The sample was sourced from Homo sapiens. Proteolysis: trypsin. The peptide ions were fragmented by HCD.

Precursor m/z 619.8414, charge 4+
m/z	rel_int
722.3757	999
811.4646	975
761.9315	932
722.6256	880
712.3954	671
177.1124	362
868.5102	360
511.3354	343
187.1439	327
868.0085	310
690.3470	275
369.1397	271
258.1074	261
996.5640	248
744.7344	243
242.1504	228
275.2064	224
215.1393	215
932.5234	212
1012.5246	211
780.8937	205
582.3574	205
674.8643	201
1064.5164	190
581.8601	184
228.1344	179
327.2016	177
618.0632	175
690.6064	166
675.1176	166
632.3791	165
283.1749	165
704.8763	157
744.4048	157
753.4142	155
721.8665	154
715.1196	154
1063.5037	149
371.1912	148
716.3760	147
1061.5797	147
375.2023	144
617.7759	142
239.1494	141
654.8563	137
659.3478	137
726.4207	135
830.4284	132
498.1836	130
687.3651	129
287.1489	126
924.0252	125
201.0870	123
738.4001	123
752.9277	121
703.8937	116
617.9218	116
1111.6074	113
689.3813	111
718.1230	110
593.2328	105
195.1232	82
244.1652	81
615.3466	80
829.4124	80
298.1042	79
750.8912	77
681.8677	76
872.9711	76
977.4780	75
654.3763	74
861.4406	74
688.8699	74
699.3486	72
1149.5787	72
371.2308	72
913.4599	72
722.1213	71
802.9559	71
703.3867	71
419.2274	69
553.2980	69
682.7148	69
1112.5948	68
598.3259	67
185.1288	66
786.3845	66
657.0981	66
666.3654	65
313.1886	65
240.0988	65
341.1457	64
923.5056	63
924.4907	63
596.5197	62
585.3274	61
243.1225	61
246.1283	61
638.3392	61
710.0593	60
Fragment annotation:
- 275.2064: y2
- 511.3354: y4
- 581.8601: y10 2+
- 632.3791: y11 2+
- 712.3954: y12 2+
- 761.9315: y13 2+
- 811.4646: y14 2+
- 868.0085: y15 2+
- 932.5234: y16 2+
- 996.5640: y18 2+
- 228.1344: b2
- 703.3867: y12-H2O 2+
- 703.8937: y12-NH3 2+
- 752.9277: y13-H2O 2+
- 753.4142: y13-NH3 2+
- 802.9559: y14-NH3 2+
- 924.0252: y16-NH3 2+
- 615.3466: prec-H2O 4+
- 240.0988: EGA-H2O internal
- 258.1074: EGA internal
- 371.1912: LQE internal
- 582.3574: y10 2+ iso1
- 868.5102: y15 2+ iso1
Assignment: (carb)-ALQEGAEIVVC(cam)TPGRLIDHVKK
Posterior probability: 0.99
Not ruled out: none
Chemical formula: C107H182N32O33S; Calculated mass: 2475.3268 Da; Explained intensity: 36%; Protein match: ATP-dependent RNA helicase DDX42 (DDX42, Q86XP3); Protein positions: 372-393; Organism: Homo sapiens; Precursor neutral mass: 2475.336 Da; Order not shown by the fragments: A1-L2, Q3-E4, G5-A6, P13-D18, H19-V20